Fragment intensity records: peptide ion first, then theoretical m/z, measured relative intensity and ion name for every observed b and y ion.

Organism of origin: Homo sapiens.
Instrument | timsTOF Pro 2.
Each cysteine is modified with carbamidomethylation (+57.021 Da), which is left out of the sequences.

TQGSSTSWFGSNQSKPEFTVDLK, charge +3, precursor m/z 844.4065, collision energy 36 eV
375.224	25	y3
582.319	46	y10^2
649.279	55	b7
703.370	96	y12^2
722.408	37	y6
775.396	51	y14^2
835.358	56	b8
848.931	70	y15^2
851.451	76	y7
941.970	88	y16^2
948.504	29	y8
1036.010	37	y18^2
1079.526	95	y19^2
1123.042	100	y20^2
1151.553	72	y21^2
1240.523	38	b12

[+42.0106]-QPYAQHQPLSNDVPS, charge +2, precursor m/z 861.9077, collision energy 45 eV
502.230	100	b4
1093.527	64	y10
1221.586	47	y11
1306.617	40	b11
1421.644	67	b12

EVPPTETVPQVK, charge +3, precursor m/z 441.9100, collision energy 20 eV
246.181	41	y2
336.208	65	y6^2
374.240	48	y3
653.314	80	b6
671.409	100	y6
754.362	16	b7
853.430	47	b8
950.483	37	b9
1078.542	47	b10

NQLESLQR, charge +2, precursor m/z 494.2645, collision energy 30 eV
416.262	52	y3
503.294	22	y4
632.336	29	y5
745.420	100	y6
873.479	30	y7

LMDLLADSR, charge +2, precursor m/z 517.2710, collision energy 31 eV
262.151	44	y2
360.159	26	b3
377.178	38	y3
448.215	38	y4
473.243	26	b4
561.299	73	y5
674.383	56	y6
789.410	100	y7
920.451	19	y8